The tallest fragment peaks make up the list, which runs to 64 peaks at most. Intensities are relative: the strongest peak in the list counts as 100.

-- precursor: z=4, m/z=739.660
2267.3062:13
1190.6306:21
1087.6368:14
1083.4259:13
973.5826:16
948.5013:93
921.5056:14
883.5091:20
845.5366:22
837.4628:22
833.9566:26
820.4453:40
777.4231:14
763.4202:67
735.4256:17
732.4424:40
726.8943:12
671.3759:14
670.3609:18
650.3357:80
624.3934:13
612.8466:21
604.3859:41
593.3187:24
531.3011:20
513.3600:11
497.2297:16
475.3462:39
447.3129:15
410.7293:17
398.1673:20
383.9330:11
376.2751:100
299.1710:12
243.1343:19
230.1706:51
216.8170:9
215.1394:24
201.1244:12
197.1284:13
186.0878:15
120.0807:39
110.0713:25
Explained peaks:
110.07  immonium H
120.08  immonium F
186.09  internal GQ
197.13  internal LT-H2O
215.14  internal LT
230.17  cleaved tag
243.13  internal LE
299.17  internal LGQ
376.28  y1+
475.35  y2+
593.32  b3+
604.39  y3+
612.85  y8++
650.34  b4+
670.36  y9++
726.89  y10++
732.44  y4+
735.43  a5+
763.42  b5+
777.42  y11++
820.45  b6+
833.96  y12++
845.54  y5+
883.51  y13++
948.50  b7+
973.58  y6+
1087.64  y7+
1190.63  b9+
Shortlist:
1. (tmt)-SFEGLGQLEVLTLDHNQLQEVK(tmt) - firm
Molecular formula: C126[13C]8H217N31[15N]2O41 | Monoisotopic mass: 2954.6119 Da | Bonds covered: 18 of 21 | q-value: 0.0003 | Neutral mass: 2954.611 Da

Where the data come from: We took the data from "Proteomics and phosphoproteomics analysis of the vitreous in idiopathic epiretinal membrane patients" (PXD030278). Biological source: Homo sapiens. Sample conditions: material: vitreous humor. Peptides were generated by digestion with trypsin. Fragment spectra were generated by HCD and measured on Orbitrap Exploris 480.